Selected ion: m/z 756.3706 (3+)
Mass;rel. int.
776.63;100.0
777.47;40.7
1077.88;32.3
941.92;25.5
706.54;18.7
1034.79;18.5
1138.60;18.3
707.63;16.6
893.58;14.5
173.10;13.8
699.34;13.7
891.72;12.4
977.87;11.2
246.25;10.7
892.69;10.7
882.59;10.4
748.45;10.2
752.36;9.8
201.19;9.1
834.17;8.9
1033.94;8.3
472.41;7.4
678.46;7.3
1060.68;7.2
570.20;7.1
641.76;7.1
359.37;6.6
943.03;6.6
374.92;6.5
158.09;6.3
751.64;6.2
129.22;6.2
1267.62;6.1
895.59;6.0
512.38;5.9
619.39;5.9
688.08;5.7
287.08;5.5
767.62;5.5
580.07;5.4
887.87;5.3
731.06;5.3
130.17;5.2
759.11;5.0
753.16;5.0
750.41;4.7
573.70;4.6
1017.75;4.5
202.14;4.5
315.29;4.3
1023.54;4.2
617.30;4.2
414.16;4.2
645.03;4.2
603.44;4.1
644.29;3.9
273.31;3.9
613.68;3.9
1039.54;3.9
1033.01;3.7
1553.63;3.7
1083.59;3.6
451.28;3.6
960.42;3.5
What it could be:
1) LSNATNDPGMKDMWSFLIAR - confident, 99%
Modifications: none; Molecular formula: C99H155N27O30S2; Calculated monoisotopic mass: 2266.0875 Da; Error: +1.1 ppm; Explained intensity: 46%; Cleavages seen: 13 of 19; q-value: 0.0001; Residues the ladder does not order: T5-N6, P8-K11, M13-W14, A19-R20
Assignments: 246.25 -> y2+, 359.37 -> y3+, 472.41 -> y4+, 619.39 -> y5+, 706.54 -> y6+, 1023.54 -> y8+, 1138.60 -> y9+, 776.63 -> y13++, 834.17 -> y14++, 941.92 -> y16++, 1033.94 -> y18++, 1077.88 -> y19++, 201.19 -> b2+, 315.29 -> b3+, 767.62 -> y13-H2O++, 173.10 -> a2+, 699.34 -> b7-NH3+ or y11++

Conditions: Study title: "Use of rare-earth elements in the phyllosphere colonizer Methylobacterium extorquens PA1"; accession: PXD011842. Taxon: Methylorubrum extorquens PA1. Recorded for this sample: strain: PA1; material: bacterial cells; setting: in planta (Arabidopsis thaliana phyllosphere). Cleavage enzyme: trypsin. The mass spectrometer used was Orbitrap Fusion, with HCD as the fragmentation method. MS2 resolution: low (0.5 m/z tolerance).